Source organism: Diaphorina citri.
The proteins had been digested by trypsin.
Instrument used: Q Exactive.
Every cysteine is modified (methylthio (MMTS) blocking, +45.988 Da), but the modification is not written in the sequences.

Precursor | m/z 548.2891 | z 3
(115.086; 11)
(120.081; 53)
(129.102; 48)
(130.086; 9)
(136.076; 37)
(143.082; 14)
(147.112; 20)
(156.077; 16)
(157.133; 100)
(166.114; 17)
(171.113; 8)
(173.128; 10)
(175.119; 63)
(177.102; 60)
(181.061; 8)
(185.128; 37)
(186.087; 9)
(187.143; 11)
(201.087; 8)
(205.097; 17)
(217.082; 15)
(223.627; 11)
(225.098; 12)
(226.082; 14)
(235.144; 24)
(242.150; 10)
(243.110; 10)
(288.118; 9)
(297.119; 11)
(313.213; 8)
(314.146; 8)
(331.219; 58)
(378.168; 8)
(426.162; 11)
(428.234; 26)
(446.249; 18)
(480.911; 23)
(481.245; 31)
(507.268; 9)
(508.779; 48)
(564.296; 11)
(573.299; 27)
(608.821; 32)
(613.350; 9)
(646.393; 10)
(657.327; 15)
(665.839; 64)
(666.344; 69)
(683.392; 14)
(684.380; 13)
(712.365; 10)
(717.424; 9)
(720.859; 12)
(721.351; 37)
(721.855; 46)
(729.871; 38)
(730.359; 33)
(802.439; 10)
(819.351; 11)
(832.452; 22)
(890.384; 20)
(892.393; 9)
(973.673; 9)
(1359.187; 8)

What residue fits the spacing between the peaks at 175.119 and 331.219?
The spacing comes out at 156.100. That corresponds to arginine (R), residue mass 156.101.

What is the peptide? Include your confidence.
ALQNAESEVAALN(+0.98)RR (confidence 0.99)

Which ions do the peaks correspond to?
175.119: y1
331.219: y2
166.114: y2²⁺
446.249: y3
223.627: y3²⁺
508.779: y9²⁺
573.299: y10²⁺
608.821: y11²⁺
665.839: y12²⁺
729.871: y13²⁺
185.128: b2
428.234: y3-H2O
613.350: y5-NH3
684.380: y6-NH3
564.296: y10-H2O²⁺
657.327: y12-NH3²⁺
720.859: y13-H2O²⁺
721.351: y13-NH3²⁺
481.245: b5-NH3
157.133: a2
115.086: int. AA-CO
143.082: int. AA
171.113: int. VA
186.087: int. NA
201.087: int. AE
217.082: int. ES
242.150: int. LQ
243.110: int. QN
288.118: int. AES
314.146: int. QNA
666.344: y12²⁺ iso1
721.855: y13-NH3²⁺ iso1

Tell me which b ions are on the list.
b2.

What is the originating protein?
Tropomyosin isoform X4 (LOC103506877, A0A3Q0IN50), residues 77 to 91.